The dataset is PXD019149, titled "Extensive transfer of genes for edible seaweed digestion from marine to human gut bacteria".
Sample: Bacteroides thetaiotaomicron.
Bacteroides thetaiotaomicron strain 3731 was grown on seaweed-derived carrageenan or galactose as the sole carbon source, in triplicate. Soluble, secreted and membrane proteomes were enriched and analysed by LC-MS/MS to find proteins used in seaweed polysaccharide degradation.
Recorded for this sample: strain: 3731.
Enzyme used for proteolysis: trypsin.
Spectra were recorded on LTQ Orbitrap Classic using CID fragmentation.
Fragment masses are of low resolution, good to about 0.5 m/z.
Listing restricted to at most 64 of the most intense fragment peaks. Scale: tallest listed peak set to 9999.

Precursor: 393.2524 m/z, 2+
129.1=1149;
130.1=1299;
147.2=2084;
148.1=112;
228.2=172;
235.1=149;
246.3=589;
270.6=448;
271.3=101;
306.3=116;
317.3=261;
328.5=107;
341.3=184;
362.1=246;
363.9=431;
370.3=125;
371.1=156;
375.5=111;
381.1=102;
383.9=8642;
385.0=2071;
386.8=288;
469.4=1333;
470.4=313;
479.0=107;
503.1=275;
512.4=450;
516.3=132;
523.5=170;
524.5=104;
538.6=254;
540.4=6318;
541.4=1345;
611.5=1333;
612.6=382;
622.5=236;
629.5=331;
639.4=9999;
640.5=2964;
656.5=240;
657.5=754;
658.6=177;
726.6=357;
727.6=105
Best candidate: RIAQAVK, probability 99%
Modifications: none | Chemical formula: C34H64N12O9 | Monoisotopic mass: 784.4919 Da | Precursor error: -2.1 ppm | Share of listed intensity explained: 80% | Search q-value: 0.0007 | Protein's organism: Bacteroides thetaiotaomicron
Assigned peaks:
129.1=1149 = a1 or y1-H2O;
130.1=1299 = unassigned;
147.2=2084 = y1;
148.1=112 = unassigned;
228.2=172 = unassigned;
235.1=149 = unassigned;
246.3=589 = y2;
270.6=448 = unassigned;
271.3=101 = unassigned;
306.3=116 = unassigned;
317.3=261 = y3;
328.5=107 = unassigned;
341.3=184 = unassigned;
362.1=246 = unassigned;
363.9=431 = unassigned;
370.3=125 = unassigned;
371.1=156 = unassigned;
375.5=111 = unassigned;
381.1=102 = unassigned;
383.9=8642 = parent-H2O++;
385.0=2071 = unassigned;
386.8=288 = unassigned;
469.4=1333 = b4;
470.4=313 = b4 iso1;
479.0=107 = unassigned;
503.1=275 = unassigned;
512.4=450 = a5;
516.3=132 = unassigned;
523.5=170 = unassigned;
524.5=104 = unassigned;
538.6=254 = unassigned;
540.4=6318 = b5;
541.4=1345 = b5 iso1;
611.5=1333 = a6 or y6-H2O;
612.6=382 = unassigned;
622.5=236 = b6-NH3;
629.5=331 = y6;
639.4=9999 = b6;
640.5=2964 = b6 iso1;
656.5=240 = unassigned;
657.5=754 = unassigned;
658.6=177 = unassigned;
726.6=357 = unassigned;
727.6=105 = unassigned